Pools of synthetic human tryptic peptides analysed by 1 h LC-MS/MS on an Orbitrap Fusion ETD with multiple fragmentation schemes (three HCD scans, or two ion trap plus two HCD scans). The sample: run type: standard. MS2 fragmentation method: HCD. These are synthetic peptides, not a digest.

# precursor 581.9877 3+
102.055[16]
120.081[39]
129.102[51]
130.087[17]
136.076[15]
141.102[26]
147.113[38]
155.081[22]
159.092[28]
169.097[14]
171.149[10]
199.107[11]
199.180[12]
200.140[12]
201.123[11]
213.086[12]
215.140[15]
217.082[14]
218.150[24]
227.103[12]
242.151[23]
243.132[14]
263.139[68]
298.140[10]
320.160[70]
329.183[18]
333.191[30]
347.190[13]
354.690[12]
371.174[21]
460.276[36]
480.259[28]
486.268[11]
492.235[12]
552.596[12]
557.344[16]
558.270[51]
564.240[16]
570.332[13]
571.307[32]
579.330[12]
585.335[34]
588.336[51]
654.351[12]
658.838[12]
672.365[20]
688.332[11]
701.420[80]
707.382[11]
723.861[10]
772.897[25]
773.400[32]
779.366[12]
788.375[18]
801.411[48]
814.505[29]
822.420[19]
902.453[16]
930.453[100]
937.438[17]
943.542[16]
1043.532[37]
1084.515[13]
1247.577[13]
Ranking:
1. IRESVSEELLQLEAK - high
PTMs: none
Precursor error: -0.1 ppm
Explained intensity: 52%
Bond coverage: 11 of 14
Precursor neutral mass: 1742.941 Da
Marked peaks: immonium E (102.055), y1-H2O (129.102), y1-NH3 (130.087), y1 (147.113), y2-H2O (200.140), y2-NH3 (201.123), internal-EL-CO (215.140), internal-ES (217.082), y2 (218.150), internal-LQ (242.151), internal-EL (243.132), y3-H2O (329.183), y3 (347.190), y4 (460.276), b4 (486.268), a5 (557.344), y5-NH3 (571.307), b5 (585.335), y5 (588.336), b6-H2O (654.351), b6 (672.365), y6 (701.420), b7 (801.411), y7 (814.505), a8 (902.453), b8 (930.453), y8 (943.542), b9 (1043.532)